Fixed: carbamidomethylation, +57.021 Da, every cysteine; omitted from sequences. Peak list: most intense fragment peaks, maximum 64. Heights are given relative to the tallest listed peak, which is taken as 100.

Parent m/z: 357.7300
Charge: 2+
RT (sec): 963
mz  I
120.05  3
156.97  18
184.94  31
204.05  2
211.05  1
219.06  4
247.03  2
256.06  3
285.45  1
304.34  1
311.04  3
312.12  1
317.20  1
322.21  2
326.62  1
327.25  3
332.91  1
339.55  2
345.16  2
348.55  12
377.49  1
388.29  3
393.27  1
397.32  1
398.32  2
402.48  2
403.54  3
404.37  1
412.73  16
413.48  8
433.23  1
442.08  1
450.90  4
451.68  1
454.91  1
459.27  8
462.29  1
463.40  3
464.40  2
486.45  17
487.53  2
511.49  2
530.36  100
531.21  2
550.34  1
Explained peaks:
388.29	y4+
459.27	y5+ +A
530.36	y6+ +A
322.21	y7++ +L
184.94	b2+ +AL
256.06	b3+ +A
327.25	b4+ +A
511.49	b6+ +AL
156.97	a2+
348.55	precursor-H2O++
531.21	y6+ iso1
Putative IDs: {"ALAAALGK": "99%"}
Formula: C32H59N9O9 | Calculated mass: 713.4436 Da | Explained intensity: 66% | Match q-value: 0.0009

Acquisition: Recorded for this sample: organism: Thraustochytrium sp; strain: ATCC 26185; material: cells; treatment: NaCl 0 g/L. The digestion used trypsin. Fragmented using CID. The fragment scans are low resolution (about ±0.5 m/z).